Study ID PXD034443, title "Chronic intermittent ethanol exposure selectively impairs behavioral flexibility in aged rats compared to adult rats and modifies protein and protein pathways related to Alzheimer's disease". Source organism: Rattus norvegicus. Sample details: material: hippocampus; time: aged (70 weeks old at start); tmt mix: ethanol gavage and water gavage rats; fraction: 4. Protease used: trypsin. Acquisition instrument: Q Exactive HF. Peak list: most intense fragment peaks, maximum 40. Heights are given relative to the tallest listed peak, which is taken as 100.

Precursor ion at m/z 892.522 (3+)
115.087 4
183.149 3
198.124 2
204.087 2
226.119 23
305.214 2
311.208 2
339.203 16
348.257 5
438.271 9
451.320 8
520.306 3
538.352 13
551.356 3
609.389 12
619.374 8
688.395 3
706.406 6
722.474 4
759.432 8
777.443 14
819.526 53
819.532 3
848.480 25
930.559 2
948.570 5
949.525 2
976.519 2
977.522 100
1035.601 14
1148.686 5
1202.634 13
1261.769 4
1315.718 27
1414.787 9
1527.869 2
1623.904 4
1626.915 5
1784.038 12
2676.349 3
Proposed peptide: [TMTpro]-SGAVSAAEPQLVLLSEPLASK[TMTpro] (confidence 99%)
Modifications: a TMTpro tag on the N-terminus and a TMTpro tag on K21
Elemental formula: C107[13C]14H205N25[15N]4O37
Matched intensity: 90%
Backbone bonds with an ion: 17 of 20
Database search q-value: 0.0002
From protein: Extracellular leucine-rich repeat and fibronectin type III domain containing 1 (Elfn1, D3ZZ44)
Location: 588-608
Species: Rattus norvegicus
Residues whose order the peaks leave open: S1-A3, P9-Q10
Ions assigned: 451.320 y(1); 538.352 y(2); 609.389 y(3); 722.474 y(4); 819.526 y(5); 948.570 y(6); 1035.601 y(7); 1148.686 y(8); 1261.769 y(9); 520.306 b(3); 619.374 b(4); 706.406 b(5); 777.443 b(6); 848.480 b(7); 977.522 b(8); 1202.634 b(10); 1315.718 b(11); 1414.787 b(12); 1527.869 b(13); 930.559 y(6)-H2O; 688.395 b(5)-H2O; 759.432 b(6)-H2O; 949.525 a(8); 198.124 int(PQ-CO); 226.119 int(PQ); 339.203 int(PQL); 438.271 int(PQLV); 551.356 int(PQLVL); 305.214 intact tag